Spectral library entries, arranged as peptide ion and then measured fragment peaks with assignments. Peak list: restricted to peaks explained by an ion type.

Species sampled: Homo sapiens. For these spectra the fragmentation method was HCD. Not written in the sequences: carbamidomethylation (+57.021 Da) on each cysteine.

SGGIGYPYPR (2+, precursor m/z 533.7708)
202.082  16% b3
255.145  8% y2-NH3
272.172  6% y2
344.193  2% a5
354.177  5% b5-H2O
372.188  2% b5
435.234  2% y3
515.264  2% y4-NH3
517.239  2% b6-H2O
695.348  17% y5
752.372  100% y6
865.467  2% y7
922.472  5% y8
Probability correct: 99%